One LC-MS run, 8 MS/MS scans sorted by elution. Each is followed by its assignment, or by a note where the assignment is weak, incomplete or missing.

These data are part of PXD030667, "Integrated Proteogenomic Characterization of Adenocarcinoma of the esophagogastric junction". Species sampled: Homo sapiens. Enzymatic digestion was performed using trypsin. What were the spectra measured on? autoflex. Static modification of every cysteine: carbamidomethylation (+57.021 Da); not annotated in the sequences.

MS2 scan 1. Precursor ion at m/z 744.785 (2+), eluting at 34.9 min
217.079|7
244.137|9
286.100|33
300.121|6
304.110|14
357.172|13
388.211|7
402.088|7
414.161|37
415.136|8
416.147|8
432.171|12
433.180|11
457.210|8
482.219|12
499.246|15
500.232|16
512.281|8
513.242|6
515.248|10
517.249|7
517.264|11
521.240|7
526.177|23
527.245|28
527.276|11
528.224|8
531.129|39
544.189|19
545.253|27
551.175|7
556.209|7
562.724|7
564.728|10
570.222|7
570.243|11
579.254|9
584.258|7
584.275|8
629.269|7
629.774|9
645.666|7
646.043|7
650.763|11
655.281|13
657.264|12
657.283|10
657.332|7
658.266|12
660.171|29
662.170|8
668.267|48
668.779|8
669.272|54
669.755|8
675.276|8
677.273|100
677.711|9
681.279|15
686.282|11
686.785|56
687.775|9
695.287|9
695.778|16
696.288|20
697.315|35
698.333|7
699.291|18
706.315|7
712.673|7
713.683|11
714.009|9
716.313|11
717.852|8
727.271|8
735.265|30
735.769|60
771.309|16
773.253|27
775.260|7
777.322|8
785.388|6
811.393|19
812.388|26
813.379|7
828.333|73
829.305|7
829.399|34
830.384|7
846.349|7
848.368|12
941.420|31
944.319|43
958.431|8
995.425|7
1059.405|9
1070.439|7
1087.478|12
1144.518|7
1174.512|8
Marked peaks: 402.088 is y3 | 531.129 is y4 | 660.171 is y5 | 773.253 is y6 | 944.319 is y8 | 217.079 is b2 | 432.171 is b4 | 545.253 is b5 | 716.313 is b7 | 829.399 is b8 | 958.431 is b9 | 1087.478 is b10 | 1174.512 is b11 | 304.110 is y3-H3PO4 | 675.276 is y6-H3PO4 | 846.349 is y8-H3PO4 | 300.121 is b3-H2O | 414.161 is b4-H2O | 527.245 is b5-H2O | 528.224 is b5-NH3 | 584.258 is b6-H2O | 699.291 is b7-NH3 | 811.393 is b8-H2O | 941.420 is b9-NH3 | 357.172 is internal-NLE
Proposed peptides:
1) ESTNLGNLEESS(ph)E (75%)
2) ESTNLGNLEES(ph)SE (25%)
Observed mass: 1487.555 Da

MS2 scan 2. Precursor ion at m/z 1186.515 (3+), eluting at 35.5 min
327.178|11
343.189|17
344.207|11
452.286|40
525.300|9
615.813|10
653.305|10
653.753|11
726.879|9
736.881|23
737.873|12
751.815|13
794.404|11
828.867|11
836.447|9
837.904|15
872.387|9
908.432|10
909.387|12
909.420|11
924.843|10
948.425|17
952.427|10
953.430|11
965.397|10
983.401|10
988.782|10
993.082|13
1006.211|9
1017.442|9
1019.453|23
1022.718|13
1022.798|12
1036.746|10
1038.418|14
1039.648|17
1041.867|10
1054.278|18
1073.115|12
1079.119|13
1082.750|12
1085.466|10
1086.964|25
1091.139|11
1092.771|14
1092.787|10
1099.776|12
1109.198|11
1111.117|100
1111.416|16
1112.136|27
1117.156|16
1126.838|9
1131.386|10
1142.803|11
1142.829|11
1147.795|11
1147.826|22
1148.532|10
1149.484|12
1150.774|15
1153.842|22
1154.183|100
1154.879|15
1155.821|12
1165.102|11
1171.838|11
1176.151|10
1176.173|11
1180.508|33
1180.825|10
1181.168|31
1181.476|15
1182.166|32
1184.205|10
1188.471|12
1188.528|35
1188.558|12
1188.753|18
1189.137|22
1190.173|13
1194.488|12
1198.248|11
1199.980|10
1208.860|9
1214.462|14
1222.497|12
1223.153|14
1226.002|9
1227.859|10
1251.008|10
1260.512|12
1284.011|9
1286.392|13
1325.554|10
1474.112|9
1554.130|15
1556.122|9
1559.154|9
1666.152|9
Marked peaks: 948.425 is y8 | 909.387 is y16++ | 1085.466 is y19++ | 1199.980 is y21++ | 1325.554 is y24++ | 1666.152 is y31++ | 1111.117 is y31+++ | 452.286 is b5 | 908.432 is b9 | 525.300 is y5-H3PO4 | 1559.154 is b30-H3PO4++ | 1153.842 is p-H3PO4+++ | 1180.508 is p-H2O+++ | 1180.825 is p-NH3+++ | 1181.168 is p-NH3+++ M+1
Proposed peptides:
1) LLGPAPEDDGGHNDHSQPQASQDQDSHTLS(ph)PQV (65%)
2) LLGPAPEDDGGHNDHSQPQASQDQDS(ph)HTLSPQV (15%)
3) LLGPAPEDDGGHNDHSQPQASQDQDSHT(ph)LSPQV (5%)
Observed mass: 3556.523 Da

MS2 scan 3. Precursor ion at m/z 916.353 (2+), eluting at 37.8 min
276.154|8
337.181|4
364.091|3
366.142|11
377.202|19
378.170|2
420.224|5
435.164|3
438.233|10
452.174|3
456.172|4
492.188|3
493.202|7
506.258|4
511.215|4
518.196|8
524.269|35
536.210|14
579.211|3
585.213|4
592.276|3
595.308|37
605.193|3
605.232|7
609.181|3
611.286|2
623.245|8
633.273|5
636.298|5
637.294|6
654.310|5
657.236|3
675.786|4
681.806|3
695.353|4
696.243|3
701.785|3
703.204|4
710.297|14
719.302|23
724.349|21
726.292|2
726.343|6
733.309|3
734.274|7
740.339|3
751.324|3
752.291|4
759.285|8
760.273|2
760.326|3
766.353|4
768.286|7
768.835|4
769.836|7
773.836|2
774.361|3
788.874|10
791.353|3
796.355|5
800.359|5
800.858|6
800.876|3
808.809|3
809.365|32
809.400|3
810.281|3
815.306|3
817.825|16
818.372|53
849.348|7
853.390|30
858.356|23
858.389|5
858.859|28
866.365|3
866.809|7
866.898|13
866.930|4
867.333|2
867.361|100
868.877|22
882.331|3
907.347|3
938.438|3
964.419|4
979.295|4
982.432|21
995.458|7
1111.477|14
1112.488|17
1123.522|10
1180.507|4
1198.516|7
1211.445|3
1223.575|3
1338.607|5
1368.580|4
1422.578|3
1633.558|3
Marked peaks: 276.154 is y2 | 377.202 is y3 | 524.269 is y4 | 595.308 is y5 | 724.349 is y6 | 853.390 is y7 | 982.432 is y8 | 1111.477 is y9 | 1198.516 is y10 | 1633.558 is y13 | 866.809 is y14++ | 366.142 is b3 | 979.295 is b8 | 506.258 is y4-H2O | 964.419 is y8-H2O | 1180.507 is y10-H2O | 1368.580 is y12-H3PO4 | 768.286 is y13-H3PO4++ | 817.825 is y14-H3PO4++ | 435.164 is b4-H3PO4 | 536.210 is b5-H3PO4 | 623.245 is b6-H3PO4 | 703.204 is b6-H2O | 752.291 is b7-H3PO4 | 867.361 is p-H3PO4++ | 907.347 is p-H2O++ | 1112.488 is y9 M+1
Proposed peptides:
1) VVS(ph)S(ph)TSEEEEAFTEK (90%)
2) VVS(ph)ST(ph)SEEEEAFTEK (5%)
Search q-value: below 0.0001
Observed mass: 1830.691 Da

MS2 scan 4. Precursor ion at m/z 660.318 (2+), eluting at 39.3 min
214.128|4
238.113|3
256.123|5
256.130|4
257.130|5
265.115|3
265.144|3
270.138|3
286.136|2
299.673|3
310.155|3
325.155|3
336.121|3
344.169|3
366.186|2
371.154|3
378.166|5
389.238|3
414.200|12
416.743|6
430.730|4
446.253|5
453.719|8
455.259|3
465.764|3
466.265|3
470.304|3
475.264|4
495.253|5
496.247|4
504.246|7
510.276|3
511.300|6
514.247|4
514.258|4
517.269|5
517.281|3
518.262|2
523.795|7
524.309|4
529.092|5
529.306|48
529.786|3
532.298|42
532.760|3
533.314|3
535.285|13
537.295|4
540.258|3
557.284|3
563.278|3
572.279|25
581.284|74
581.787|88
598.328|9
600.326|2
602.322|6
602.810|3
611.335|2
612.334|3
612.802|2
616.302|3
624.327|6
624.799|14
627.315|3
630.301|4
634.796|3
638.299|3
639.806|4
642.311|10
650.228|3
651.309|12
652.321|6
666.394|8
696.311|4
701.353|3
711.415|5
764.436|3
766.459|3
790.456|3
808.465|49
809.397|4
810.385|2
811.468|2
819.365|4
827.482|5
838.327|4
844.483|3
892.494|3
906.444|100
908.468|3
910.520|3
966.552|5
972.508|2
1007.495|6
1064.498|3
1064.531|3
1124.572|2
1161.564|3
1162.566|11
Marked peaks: 529.306 is y5 | 696.311 is y6 | 809.397 is y7 | 906.444 is y8 | 453.719 is y8++ | 1007.495 is y9 | 504.246 is y9++ | 1064.498 is y10 | 532.760 is y10++ | 1161.564 is y11 | 581.284 is y11++ | 624.799 is y12++ | 256.130 is b3 | 414.200 is b5 | 624.327 is b7 | 511.300 is y5-H2O | 598.328 is y6-H3PO4 | 299.673 is y6-H3PO4++ | 711.415 is y7-H3PO4 | 808.465 is y8-H3PO4 | 455.259 is y9-H3PO4++ | 495.253 is y9-H2O++ | 966.552 is y10-H3PO4 | 532.298 is y11-H3PO4++ | 572.279 is y11-H2O++ | 611.335 is p-H3PO4++ | 651.309 is p-H2O++ | 466.265 is internal-PGTPL | 581.787 is y11++ M+1
Proposed peptides:
1) ASPGTPLS(ph)PGSLR (99%)
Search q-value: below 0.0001
Observed mass: 1318.621 Da

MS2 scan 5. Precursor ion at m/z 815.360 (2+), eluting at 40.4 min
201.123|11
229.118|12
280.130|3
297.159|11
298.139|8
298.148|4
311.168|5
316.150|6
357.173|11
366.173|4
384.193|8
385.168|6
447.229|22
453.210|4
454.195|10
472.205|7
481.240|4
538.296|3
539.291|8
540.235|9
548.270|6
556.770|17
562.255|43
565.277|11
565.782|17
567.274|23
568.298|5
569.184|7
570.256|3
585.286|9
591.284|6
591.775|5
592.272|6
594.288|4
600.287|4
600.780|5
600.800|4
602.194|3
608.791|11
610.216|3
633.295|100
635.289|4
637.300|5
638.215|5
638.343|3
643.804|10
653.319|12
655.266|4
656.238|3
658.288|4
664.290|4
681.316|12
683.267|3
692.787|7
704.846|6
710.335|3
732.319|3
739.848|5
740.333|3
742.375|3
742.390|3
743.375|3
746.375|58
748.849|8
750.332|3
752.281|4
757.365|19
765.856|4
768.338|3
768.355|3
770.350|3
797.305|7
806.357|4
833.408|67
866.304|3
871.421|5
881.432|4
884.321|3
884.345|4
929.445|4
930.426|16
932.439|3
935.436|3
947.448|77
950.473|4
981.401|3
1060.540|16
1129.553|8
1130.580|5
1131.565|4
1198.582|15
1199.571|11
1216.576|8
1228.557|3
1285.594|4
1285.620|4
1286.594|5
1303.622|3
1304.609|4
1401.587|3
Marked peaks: 447.229 is y4 | 562.255 is y5 | 633.295 is y6 | 746.375 is y7 | 833.408 is y8 | 947.448 is y9 | 1060.540 is y10 | 1401.587 is y13 | 229.118 is b2 | 316.150 is b3 | 683.267 is b6 | 797.305 is b7 | 884.345 is b8 | 929.445 is y9-H2O | 930.426 is y9-NH3 | 1129.553 is y11-H3PO4 | 565.277 is y11-H3PO4++ | 1216.576 is y12-H3PO4 | 608.791 is y12-H3PO4++ | 1303.622 is y13-H3PO4 | 692.787 is y13-NH3++ | 748.849 is y14-H2O++ | 298.139 is b3-H2O | 385.168 is b4-H2O | 472.205 is b5-H3PO4 | 585.286 is b6-H3PO4 | 1286.594 is b13-H3PO4 | 201.123 is a2 | 655.266 is a6 | 806.357 is p-H2O++
Proposed peptides:
1) DISSS(ph)LNSLADSNAR (85%)
2) DISS(ph)SLNSLADSNAR (15%)
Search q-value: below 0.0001
Observed mass: 1628.705 Da

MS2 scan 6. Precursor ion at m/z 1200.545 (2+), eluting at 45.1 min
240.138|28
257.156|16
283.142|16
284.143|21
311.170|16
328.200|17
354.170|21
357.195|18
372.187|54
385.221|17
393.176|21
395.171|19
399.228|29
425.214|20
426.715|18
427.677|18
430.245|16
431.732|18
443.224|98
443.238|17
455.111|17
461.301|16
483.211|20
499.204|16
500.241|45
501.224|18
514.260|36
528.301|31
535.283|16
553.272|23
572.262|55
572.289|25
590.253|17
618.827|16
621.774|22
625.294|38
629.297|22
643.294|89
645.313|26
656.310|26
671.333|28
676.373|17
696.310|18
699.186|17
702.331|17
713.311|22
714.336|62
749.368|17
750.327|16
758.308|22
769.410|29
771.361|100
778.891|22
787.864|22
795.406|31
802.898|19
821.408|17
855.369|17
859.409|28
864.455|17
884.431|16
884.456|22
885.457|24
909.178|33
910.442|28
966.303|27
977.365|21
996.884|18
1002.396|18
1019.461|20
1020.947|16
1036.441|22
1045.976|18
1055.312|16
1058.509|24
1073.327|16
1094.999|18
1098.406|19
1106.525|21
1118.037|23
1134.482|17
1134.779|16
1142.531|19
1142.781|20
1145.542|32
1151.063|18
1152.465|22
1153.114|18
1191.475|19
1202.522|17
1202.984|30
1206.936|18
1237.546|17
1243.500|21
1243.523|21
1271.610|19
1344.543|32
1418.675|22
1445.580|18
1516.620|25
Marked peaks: 1243.500 is y11 | 1344.543 is y12 | 1445.580 is y13 | 1516.620 is y14 | 372.187 is b5 | 443.224 is b6 | 514.260 is b7 | 643.294 is b8 | 714.336 is b9 | 771.361 is b10 | 884.456 is b11 | 1145.542 is y11-H3PO4 | 1418.675 is y14-H3PO4 | 354.170 is b5-H2O | 425.214 is b6-H2O | 625.294 is b8-H2O | 885.457 is b11 M+1
Proposed peptides:
1) AAAASAAEAGIATTGTEDS(ph)DDALLK (85%)
Observed mass: 2399.075 Da

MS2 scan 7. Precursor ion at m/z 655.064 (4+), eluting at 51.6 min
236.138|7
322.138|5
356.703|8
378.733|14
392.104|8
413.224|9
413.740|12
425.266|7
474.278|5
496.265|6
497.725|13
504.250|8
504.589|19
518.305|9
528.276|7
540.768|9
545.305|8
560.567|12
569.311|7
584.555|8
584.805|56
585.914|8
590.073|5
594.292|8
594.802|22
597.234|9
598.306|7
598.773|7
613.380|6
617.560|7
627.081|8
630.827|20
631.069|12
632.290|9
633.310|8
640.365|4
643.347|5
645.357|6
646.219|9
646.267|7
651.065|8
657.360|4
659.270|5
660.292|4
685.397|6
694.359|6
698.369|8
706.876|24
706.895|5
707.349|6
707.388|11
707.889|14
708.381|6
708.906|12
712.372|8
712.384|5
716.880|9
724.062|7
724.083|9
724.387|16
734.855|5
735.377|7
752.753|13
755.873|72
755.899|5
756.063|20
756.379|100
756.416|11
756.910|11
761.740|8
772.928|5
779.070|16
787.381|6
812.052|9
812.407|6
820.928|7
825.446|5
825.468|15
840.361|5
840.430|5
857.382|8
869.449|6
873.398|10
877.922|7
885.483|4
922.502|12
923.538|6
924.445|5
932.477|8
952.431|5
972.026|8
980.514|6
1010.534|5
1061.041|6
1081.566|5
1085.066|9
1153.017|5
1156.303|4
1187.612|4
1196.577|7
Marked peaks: 1187.612 is y10 | 594.292 is y10++ | 707.349 is y12++ | 755.873 is y13++ | 504.250 is y13+++ | 812.407 is y14++ | 1085.066 is y19++ | 756.063 is y20+++ | 659.270 is b6 | 857.382 is b8 | 497.725 is b9++ | 545.305 is y10-H3PO4++ | 706.895 is y13-H3PO4++ | 932.477 is b17-H3PO4++ | 756.379 is y13++ M+1
Proposed peptides:
1) S(ph)PSPPLPTHIPPEPPRT(ph)PPFPAK (45%)
2) SPS(ph)PPLPTHIPPEPPRT(ph)PPFPAK (40%)
Observed mass: 2616.227 Da

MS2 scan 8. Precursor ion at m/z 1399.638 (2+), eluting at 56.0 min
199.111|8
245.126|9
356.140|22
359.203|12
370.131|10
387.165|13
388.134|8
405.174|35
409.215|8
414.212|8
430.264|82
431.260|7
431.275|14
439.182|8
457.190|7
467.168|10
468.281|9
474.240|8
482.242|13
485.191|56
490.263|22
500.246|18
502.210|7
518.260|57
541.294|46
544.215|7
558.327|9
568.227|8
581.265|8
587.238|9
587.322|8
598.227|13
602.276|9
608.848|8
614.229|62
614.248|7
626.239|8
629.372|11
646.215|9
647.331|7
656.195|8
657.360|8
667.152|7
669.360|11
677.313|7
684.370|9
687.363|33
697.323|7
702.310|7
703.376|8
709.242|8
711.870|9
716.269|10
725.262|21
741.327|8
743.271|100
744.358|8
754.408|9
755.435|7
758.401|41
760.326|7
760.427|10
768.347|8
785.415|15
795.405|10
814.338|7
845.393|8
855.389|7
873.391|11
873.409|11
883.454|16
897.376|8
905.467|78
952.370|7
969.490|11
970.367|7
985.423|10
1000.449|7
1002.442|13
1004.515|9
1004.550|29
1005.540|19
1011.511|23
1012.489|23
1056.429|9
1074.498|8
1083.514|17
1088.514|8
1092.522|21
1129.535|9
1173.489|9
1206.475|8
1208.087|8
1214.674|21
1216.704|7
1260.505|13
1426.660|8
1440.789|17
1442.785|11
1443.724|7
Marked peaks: 430.264 is y4 | 558.327 is y5 | 687.363 is y6 | 758.401 is y7 | 905.467 is y8 | 1004.550 is y9 | 1214.674 is y11 | 1440.789 is y13 | 785.415 is y14++ | 541.294 is y5-NH3 | 669.360 is y6-H2O | 1083.514 is y19-NH3++ | 405.174 is b4-H3PO4 | 518.260 is b5-H3PO4 | 598.227 is b5-H2O | 744.358 is b7-H3PO4 | 873.391 is b8-H3PO4 | 1002.442 is b9-H3PO4 | 1260.505 is b11-H3PO4 | 388.134 is a3 | 614.229 is internal-PEEEE | 657.360 is internal-PLVFAE | 743.271 is internal-PEEEEE
Proposed peptides:
1) S(ph)TFSLPEEEEEPEPLVFAEQPSVK (85%)
2) STFS(ph)LPEEEEEPEPLVFAEQPSVK (10%)
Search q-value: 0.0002
Observed mass: 2797.261 Da